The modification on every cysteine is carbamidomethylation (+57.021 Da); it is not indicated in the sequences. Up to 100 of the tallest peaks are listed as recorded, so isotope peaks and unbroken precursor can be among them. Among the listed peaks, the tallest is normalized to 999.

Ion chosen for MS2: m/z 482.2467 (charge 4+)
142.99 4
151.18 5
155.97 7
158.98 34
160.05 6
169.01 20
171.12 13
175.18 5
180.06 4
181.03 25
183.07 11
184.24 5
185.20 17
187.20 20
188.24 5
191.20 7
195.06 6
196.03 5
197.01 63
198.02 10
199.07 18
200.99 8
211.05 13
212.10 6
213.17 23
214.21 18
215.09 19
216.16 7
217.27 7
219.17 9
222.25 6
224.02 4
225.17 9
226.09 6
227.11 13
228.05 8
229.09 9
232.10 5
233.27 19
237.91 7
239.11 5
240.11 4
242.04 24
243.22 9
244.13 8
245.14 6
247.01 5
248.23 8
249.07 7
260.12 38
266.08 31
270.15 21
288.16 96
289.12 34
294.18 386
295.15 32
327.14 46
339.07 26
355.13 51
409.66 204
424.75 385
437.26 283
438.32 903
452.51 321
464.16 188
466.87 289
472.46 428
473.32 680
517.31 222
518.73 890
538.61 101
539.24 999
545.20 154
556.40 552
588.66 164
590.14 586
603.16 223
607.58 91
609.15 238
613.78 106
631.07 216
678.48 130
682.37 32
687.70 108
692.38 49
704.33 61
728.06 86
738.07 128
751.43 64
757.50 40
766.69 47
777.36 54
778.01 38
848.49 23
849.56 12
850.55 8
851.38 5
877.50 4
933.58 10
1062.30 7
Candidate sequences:
1. TGTIVVEGHELHDEDIR(+6) (very high)
Modifications: a heavy SILAC label on R17
Elemental formula: C75[13C]6H130N24O30
Calculated monoisotopic mass: 1924.9586 Da
Cleavages seen: 9 of 16
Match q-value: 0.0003
From protein: Isoleucine--tRNA ligase, cytoplasmic (IARS1, P41252)
Location: 930-946
Order taken from the database: T3-V5, H9-E10, L11-D13, E14-D15, I16-R17
Peak annotations:
m/z 590.14: y(15)^3+
m/z 472.46: b(5)
m/z 294.18: y(2)
m/z 452.51: y(7)^2+
m/z 609.15: y(16)^3+
m/z 409.66: y(3) or y(10)^3+
m/z 545.20: b(15)^3+
m/z 678.48: y(11)^2+
m/z 613.78: y(10)^2+
m/z 538.61: y(4)
m/z 728.06: y(12)^2+
m/z 757.50: b(8)

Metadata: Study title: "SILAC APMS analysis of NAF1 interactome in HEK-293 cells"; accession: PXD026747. Sampled organism(s): Homo sapiens. Affinity purification of GFP-tagged H/ACA RNP proteins (NAF1, NHP2, GAR1) from inducible HEK293 cells with SILAC labelling against control cells without the tagged protein. The aim is to map the interactome and the assembly intermediates of box H/ACA RNPs. Sample conditions: strain: Flp-In T-REx 293; material: cells; time: 3 h induction. Protease: trypsin. Source instrument: LTQ Orbitrap Elite. MS2 resolution: low (0.5 m/z tolerance).